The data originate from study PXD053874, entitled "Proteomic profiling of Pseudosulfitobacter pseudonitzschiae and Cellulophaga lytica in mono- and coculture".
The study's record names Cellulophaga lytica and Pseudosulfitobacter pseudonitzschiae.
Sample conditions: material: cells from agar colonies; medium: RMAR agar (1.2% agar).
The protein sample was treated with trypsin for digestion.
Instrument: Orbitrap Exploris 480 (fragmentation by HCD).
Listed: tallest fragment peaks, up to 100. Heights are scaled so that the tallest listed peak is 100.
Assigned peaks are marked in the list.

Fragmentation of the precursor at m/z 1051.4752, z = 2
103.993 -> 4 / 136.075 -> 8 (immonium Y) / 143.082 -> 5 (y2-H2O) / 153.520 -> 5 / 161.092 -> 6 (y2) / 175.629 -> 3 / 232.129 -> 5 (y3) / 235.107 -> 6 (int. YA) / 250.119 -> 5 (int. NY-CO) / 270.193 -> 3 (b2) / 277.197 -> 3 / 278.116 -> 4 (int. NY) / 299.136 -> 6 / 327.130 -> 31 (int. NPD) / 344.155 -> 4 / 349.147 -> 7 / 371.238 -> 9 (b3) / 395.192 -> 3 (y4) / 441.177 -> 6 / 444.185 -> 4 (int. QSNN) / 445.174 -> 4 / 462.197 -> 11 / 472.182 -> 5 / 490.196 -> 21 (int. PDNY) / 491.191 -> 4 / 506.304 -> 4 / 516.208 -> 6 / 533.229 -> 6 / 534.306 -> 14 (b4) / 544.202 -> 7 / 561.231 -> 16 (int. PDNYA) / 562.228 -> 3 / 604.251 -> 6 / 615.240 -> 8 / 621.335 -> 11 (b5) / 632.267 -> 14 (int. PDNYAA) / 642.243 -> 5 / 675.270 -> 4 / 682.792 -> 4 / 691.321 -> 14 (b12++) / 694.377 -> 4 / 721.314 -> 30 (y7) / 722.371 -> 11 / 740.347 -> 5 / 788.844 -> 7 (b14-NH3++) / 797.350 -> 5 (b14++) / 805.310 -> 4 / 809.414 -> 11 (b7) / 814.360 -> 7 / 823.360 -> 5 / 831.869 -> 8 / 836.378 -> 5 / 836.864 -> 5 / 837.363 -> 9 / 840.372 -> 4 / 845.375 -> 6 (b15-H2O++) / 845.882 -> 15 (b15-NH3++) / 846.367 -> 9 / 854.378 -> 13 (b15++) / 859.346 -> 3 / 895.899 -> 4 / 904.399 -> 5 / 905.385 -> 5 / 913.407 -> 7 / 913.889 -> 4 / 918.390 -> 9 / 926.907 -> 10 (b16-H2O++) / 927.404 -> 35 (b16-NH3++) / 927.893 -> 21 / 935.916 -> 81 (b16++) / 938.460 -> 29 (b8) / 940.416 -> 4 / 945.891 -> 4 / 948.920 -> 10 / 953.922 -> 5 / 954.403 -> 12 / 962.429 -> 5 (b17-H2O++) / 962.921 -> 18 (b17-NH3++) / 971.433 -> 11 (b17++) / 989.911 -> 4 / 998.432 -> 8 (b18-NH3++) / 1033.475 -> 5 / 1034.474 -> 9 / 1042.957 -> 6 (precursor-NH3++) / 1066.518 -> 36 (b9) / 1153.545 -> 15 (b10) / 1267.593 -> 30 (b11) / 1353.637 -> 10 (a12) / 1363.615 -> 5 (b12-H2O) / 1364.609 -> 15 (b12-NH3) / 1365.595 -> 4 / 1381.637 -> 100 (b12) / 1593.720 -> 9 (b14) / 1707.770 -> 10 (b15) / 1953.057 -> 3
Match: RLTYSTSEQSNNPDNYAAA
Est. probability: 99%
Formula: C87H132N26O35 | Precursor error: +0.5 ppm | Explained intensity: 69% | Bond coverage: 14 of 18 | Taxon: Cellulophaga lytica | Specificity: one end was not made by the enzyme | Residues the ladder does not order: R1-L2, T6-S7, P13-D14